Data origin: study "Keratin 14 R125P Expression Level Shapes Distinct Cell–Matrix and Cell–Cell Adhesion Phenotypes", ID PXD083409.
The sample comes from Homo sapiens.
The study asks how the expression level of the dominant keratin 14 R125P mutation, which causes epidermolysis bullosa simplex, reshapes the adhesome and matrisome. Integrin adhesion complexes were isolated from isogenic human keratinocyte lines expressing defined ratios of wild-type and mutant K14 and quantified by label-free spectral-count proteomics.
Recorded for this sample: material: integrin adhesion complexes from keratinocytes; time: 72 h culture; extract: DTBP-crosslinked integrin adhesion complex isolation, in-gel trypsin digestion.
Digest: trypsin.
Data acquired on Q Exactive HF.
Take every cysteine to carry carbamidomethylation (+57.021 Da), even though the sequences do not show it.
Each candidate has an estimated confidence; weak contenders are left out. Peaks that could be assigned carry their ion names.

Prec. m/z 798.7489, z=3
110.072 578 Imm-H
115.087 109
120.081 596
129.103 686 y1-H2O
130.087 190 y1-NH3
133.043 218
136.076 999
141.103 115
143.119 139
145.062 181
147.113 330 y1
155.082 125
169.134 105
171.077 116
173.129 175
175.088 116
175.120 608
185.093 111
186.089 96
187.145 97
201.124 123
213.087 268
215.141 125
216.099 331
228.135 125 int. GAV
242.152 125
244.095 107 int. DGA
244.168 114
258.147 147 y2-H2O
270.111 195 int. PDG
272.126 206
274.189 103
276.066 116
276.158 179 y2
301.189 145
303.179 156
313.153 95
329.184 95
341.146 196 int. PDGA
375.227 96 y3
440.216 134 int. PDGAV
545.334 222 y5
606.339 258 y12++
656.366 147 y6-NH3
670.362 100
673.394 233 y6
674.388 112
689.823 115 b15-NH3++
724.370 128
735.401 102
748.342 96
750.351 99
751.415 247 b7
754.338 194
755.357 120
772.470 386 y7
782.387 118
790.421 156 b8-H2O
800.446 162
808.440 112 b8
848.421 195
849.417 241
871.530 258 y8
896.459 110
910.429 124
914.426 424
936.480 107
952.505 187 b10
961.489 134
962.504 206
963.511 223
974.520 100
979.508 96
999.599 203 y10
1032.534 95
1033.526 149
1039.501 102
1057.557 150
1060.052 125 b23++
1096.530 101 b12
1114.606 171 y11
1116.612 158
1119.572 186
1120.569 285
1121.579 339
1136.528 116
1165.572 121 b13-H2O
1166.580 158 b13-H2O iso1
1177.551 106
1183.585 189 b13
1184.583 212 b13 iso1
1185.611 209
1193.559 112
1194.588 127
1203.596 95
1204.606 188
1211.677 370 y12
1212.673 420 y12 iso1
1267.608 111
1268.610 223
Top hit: KALH[Oxidation]EGVGSGSGSPDGAVVQGLVEK
Probability correct: 0.60
Next best: none close